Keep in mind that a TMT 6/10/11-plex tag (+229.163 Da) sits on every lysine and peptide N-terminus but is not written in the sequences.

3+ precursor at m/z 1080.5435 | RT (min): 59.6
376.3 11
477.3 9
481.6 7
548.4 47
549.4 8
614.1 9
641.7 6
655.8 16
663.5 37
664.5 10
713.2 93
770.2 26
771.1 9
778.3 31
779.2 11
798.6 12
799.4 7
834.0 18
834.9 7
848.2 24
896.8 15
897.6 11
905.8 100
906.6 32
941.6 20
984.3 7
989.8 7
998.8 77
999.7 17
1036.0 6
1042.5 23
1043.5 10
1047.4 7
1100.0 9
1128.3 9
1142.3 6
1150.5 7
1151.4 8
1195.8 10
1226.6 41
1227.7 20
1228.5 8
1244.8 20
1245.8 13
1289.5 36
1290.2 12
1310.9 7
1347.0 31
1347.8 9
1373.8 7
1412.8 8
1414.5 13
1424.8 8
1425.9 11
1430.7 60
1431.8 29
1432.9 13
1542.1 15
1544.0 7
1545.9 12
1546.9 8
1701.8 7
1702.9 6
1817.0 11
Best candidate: VFKQYANDNGVDGEW[Oxidation]TYDDATK, strong
Theoretical neutral mass: 3238.6027 Da; Mass error: +1.8 ppm; Bond coverage: 15 of 21; Residues whose order the peaks leave open: V1-Q4, Y5-A6, G13-E14, Y17-D18
Ions assigned:
b12^2+ 905.8
b8^2+ 713.2
b14^2+ 998.8
y10 1430.7
y3 548.4
y8-18 1226.6
y4 663.5
b18^2+ 1289.5
b19^2+ 1347.0
y10 isotope 1431.8
b9^2+ 770.2
b11^2+ 848.2
y7 1042.5
y8 1244.8
y6 941.6
b7^2+ 655.8
b12-18^2+ 896.8
y8 isotope 1245.8
b10^2+ 798.6
y1 376.3
y7 isotope 1043.5
y4 isotope 664.5
b6 1195.8
y2 477.3
b15^2+ 1100.0
b8 1424.8
y3 isotope 549.4
y10-18 1412.8
b4^2+ 481.6
b16^2+ 1150.5
b14-18^2+ 989.8
y13 1701.8
y13 isotope 1702.9

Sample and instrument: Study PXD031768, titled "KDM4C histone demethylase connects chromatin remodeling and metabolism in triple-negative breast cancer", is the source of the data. The material is from Homo sapiens. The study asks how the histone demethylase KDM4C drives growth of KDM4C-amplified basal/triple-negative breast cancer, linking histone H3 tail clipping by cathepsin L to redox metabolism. Conditions of this sample: extract: KDM4C chromatin immunoprecipitation (RIME). The peptides result from digestion with trypsin. Peptides were fragmented with CID and the spectra were recorded on LTQ Orbitrap Velos. MS2 resolution: low (0.5 m/z tolerance).